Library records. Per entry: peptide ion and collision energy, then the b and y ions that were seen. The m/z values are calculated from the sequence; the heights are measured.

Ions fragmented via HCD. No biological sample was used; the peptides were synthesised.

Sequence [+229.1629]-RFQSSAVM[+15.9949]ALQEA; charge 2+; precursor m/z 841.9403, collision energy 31
219.0975 2 y2
347.1561 16 y3
386.2713 4 b1
453.7534 7 b6^2
460.2402 5 y4
503.2876 20 b7^2
533.3397 2 b2
576.8053 77 b8^2
612.3239 100 b9^2
661.3983 6 b3
668.8658 64 b10^2
732.8951 75 b11^2
748.4304 2 b4
797.4164 57 b12^2
835.4623 3 b5
906.4995 11 b6
1005.5679 19 b7
1152.6033 8 b8
1223.6404 10 b9
1336.7245 16 b10
1464.7831 4 b11

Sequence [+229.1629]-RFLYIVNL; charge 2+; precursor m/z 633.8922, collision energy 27
132.1019 4 y1
246.1448 39 y2
345.2133 10 y3
386.2713 3 b1
405.2472 10 b4^2
458.2973 2 y4
461.7892 31 b5^2
511.3234 68 b6^2
533.3397 2 b2
568.3449 100 b7^2
621.3607 1 y5
646.4238 4 b3
809.4871 6 b4
922.5712 16 b5
1021.6396 23 b6
1135.6825 3 b7

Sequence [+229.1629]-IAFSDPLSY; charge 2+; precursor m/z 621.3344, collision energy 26
182.0812 13 y1
269.1132 35 y2
343.2543 2 b1
414.2914 4 b2
479.2500 6 y4
561.3598 4 b3
648.3918 5 b4
763.4188 100 b5
860.4716 11 b6
973.5556 47 b7
1060.5876 5 b8

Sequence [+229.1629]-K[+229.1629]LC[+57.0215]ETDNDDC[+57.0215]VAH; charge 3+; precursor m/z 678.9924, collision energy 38
156.0768 100 y1
227.1139 33 y2
294.2177 4 b1^2
326.1823 2 y3
350.7597 5 b2^2
430.7751 6 b3^2
486.2129 3 y4
495.2964 13 b4^2
545.8202 8 b5^2
587.4281 5 b1
601.2399 1 y5
603.3337 38 b6^2
660.3551 13 b7^2
700.5121 2 b2
717.8686 27 b8^2
775.3821 68 b9^2
855.3974 21 b10^2
904.9316 3 b11^2
940.4501 2 b12^2
989.5854 2 b4
1205.6600 2 b6
1549.7568 1 b9

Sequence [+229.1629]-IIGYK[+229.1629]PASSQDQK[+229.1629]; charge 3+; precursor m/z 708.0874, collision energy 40
343.2543 97 b1
376.2757 36 y1
456.3383 40 b2
504.3343 95 y2
513.3598 33 b3
517.3442 44 b5^2
545.2905 3 y8^2
565.8705 3 b6^2
601.3891 16 b7^2
619.3613 22 y3
644.9051 8 b8^2
676.4232 28 b4
688.4211 5 b9^2
723.9195 13 y9^2
747.4199 13 y4
752.4504 5 b10^2
805.4511 6 y10^2
809.9639 34 b11^2
833.9619 25 y11^2
834.4518 40 y5
873.9932 6 b12^2
890.5039 29 y12^2
921.4839 28 y6
992.5210 11 y7
1033.6810 14 b5
1089.5737 100 y8
1201.7709 2 b7
1446.8317 3 y9
1609.8950 1 y10
1618.9205 2 b11
1666.9165 1 y11

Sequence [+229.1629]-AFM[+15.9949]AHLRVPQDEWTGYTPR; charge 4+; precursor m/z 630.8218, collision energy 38
175.1190 12 y1
272.1717 17 y2
301.2073 10 b1
358.2023 5 b7^3
373.2194 11 y3
391.2251 4 b8^3
402.2072 5 b5^2
448.2757 10 b2
466.2622 9 b10^3
504.6045 36 b11^3
536.2827 19 y4
536.7998 11 b7^2
547.6187 16 b12^3
586.3340 14 b8^2
593.3042 100 y5
595.3112 11 b3
609.6451 2 b13^3
666.3483 6 b4
694.3519 81 y6
698.8897 8 b10^2
756.4031 50 b11^2
802.8944 3 y13^2
803.4072 4 b5
820.9244 51 b12^2
859.4365 9 y14^2
880.4312 20 y7
913.9641 3 b13^2
927.9659 3 y15^2
1009.4738 4 y8
1124.5007 2 y9

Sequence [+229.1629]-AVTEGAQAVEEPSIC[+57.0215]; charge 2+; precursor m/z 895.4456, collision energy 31
179.0485 27 y1
292.1326 31 y2
379.1646 6 y3
400.2757 4 b2
476.2173 98 y4
501.3234 4 b3
605.2599 2 y5
630.3660 12 b4
687.3875 9 b5
734.3026 2 y6
758.4246 18 b6
886.4832 40 b7
957.5203 49 b8
1056.5887 48 b9
1185.6312 50 b10
1314.6738 100 b11

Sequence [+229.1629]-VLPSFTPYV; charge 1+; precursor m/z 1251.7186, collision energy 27
329.2386 19 b1
378.2024 12 y3
442.3227 67 b2
479.2500 4 y4
539.3754 3 b3
626.4075 11 b4
773.4759 35 b5
810.4033 28 y7
874.5236 100 b6
923.4873 16 y8
971.5764 1 b7
1134.6396 10 b8

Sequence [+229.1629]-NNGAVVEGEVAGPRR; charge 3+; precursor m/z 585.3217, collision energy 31
175.1190 61 y1
243.1508 7 y4^2
278.6693 13 y5^2
328.2036 56 y6^2
344.2131 8 b1
421.2356 79 y8^2
485.2943 11 y4
515.2775 8 b3
535.2911 10 y10^2
556.3314 20 y5
584.8253 83 y11^2
586.3146 56 b4
648.8546 13 y13^2
655.3998 10 y6
685.3831 100 b5
705.8760 15 y14^2
784.4515 45 b6
790.4232 55 b14^2
841.4639 14 y8
913.4941 42 b7
970.5155 24 b8
1069.5748 4 y10
1099.5581 42 b9
1269.6637 6 b11